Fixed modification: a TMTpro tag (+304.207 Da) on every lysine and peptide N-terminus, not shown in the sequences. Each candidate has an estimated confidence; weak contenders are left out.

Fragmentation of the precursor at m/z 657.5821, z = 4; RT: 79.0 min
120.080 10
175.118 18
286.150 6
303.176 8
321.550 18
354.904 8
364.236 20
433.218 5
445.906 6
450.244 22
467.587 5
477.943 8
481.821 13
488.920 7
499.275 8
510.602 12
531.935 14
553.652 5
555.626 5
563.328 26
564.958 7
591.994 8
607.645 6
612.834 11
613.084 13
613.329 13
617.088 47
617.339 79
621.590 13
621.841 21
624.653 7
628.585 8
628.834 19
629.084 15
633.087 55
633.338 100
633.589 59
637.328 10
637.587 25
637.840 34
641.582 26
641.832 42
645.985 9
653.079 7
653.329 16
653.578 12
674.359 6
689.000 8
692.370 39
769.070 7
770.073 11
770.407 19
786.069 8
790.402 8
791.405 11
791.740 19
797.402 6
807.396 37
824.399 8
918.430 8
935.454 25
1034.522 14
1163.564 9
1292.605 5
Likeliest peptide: RKS[+79.9663]QM[+15.9949]EEVQDELFQR
Confidence: good, 95%
PTMs: phosphorylation on S3 and oxidation on M5 | Formula: C96[13C]14H182N27[15N]4O38PS | Cleavages seen: 10 of 14 | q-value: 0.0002 | Precursor neutral mass: 2626.299 Da
Fragment ions: 120.08 immonium F | 175.12 y1+ | 286.15 y2-NH3+ | 303.18 y2+ | 433.22 y3-NH3+ | 445.91 b5+++ | 450.24 y3+ | 481.82 b3-H3PO4++ | 488.92 b6+++ | 531.94 b7+++ | 563.33 y4+ | 564.96 b8+++ | 607.65 b9+++ | 633.09 precursor-H3PO4++++ | 633.34 precursor-H3PO4++++ iso1 | 633.59 precursor-H3PO4++++ iso2 | 641.58 precursor-CH4SO++++ | 641.83 precursor-CH4SO++++ iso1 | 645.99 b10+++ | 653.08 precursor-H2O++++ | 653.33 precursor-NH3++++ | 653.58 precursor-NH3++++ iso1 | 674.36 y5-H2O+ | 689.00 b11+++ | 692.37 y5+ | 797.40 b7++ | 807.40 y6+ | 918.43 y7-NH3+ | 935.45 y7+ | 1034.52 y8+ | 1163.56 y9+ | 1292.61 y10+

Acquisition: The sample: fraction: 5. Digestion enzyme: trypsin. MS/MS fragmentation: HCD.